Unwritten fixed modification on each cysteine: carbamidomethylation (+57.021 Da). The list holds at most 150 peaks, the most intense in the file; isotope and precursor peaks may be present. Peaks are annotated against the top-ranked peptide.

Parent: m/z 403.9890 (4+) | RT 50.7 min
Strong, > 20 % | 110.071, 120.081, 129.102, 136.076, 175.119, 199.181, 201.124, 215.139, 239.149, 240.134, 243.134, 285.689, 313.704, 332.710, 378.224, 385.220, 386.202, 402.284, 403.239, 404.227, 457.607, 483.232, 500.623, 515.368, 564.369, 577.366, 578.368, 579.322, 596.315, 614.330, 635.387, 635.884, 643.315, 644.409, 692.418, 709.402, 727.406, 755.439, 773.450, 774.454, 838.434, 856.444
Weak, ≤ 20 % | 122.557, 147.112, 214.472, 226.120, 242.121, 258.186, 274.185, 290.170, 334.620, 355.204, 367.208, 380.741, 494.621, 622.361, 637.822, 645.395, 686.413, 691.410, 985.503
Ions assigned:
* 147.112 = y1 +K
* 402.284 = y3 +VR
* 515.368 = y4 +L
* 258.186 = y4++
* 644.409 = y5 +E
* 773.450 = y6 +E
* 635.387 = y10++
* 457.607 = y11+++ +T
* 500.623 = y12+++ +E
* 243.134 = b2 +IE
* 614.330 = b5 +TNR
* 727.406 = b6 +L
* 129.102 = y1-H2O
* 313.704 = y5-H2O++
* 755.439 = y6-H2O
* 378.224 = y6-H2O++
* 596.315 = b5-H2O
* 709.402 = b6-H2O
* 355.204 = b6-H2O++
* 215.139 = a2
* 635.884 = y10++ isotope
* 774.454 = y6 isotope
Proposed peptide: IETNRLLEELVRK (prob. 99%)
Modified residues: none
Mass error: -2.4 ppm
Explained intensity: 42%
Cleavages seen: 10 of 12
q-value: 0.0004
Observed mass: 1611.927 Da
Order not fixed by the main ion series: N4-R5, V11-R12

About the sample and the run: Organisms in this study: Homo sapiens and Mus musculus. Proteolytic enzyme: trypsin. The technique used to fragment the peptides was HCD.